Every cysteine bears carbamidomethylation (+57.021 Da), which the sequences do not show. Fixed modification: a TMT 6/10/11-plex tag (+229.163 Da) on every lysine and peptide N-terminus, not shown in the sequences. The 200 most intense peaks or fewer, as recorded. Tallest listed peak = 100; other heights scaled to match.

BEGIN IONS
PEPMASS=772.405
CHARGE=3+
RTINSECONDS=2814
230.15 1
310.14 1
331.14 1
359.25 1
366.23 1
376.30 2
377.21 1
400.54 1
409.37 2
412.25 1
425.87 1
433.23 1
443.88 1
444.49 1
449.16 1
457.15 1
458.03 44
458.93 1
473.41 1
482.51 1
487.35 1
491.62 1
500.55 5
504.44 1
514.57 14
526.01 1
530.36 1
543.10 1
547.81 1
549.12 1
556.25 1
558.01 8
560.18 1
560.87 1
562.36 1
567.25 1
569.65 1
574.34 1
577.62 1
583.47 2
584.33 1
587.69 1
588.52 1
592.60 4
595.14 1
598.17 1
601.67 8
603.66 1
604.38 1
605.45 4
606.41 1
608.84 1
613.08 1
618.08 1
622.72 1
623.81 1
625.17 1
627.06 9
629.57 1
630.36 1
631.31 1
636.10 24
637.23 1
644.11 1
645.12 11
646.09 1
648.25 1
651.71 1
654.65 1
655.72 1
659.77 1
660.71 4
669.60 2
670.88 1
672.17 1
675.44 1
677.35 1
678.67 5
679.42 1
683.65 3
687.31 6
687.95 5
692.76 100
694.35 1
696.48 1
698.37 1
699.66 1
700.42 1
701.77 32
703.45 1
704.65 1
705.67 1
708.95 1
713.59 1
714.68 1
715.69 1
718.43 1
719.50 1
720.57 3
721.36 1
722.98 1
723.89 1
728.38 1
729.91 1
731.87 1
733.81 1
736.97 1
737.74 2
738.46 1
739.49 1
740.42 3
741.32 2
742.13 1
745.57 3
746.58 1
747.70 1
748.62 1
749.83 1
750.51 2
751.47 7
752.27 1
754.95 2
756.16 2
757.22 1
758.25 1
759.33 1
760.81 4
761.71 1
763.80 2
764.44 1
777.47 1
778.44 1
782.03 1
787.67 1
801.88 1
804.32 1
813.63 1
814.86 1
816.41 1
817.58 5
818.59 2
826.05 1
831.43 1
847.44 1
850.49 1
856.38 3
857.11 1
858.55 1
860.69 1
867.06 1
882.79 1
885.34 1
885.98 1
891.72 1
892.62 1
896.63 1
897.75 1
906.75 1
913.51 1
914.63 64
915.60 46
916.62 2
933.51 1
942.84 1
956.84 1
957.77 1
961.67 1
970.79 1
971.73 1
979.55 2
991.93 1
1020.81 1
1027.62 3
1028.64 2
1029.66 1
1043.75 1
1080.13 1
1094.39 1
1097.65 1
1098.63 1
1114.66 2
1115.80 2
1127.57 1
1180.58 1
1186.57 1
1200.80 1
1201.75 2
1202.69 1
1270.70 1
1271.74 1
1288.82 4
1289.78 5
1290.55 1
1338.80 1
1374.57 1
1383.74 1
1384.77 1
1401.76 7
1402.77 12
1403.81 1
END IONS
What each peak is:
y1+	376.30
y3+	605.45
y4+	720.57
y5+	817.58
y6+	914.63
y10+	1288.82
b11+	1401.76
b6++ or y6++	458.03
b7++ or y7++	514.57
b10-H2O++ or y10-H2O++	636.10
y10++ or b10++	645.12
b11-H2O++ or y11-H2O++	692.76
y11++ or b11++	701.77
y1+ isotope	377.21
y3+ isotope	606.41
y5+ isotope	818.59
y6+ isotope	915.60
What it could be:
#1 EPSSM[Oxidation]HISSSLPPDTQK | confident, 99%
PTMs: oxidation on M5
Formula: C93[13C]8H165N23[15N]2O34S
Calculated monoisotopic mass: 2314.1881 Da
Explained intensity: 63%
Bond coverage: 6 of 16
Source protein: E3 ubiquitin-protein ligase HUWE1 (HUWE1, Q7Z6Z7)
Location: 3938-3954
Organism: Homo sapiens

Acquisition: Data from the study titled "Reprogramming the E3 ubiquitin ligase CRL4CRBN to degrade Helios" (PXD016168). Species: Homo sapiens. Enzyme: trypsin. Measured on Orbitrap Fusion Lumos (CID). Fragment masses are of low resolution, good to about 0.5 m/z.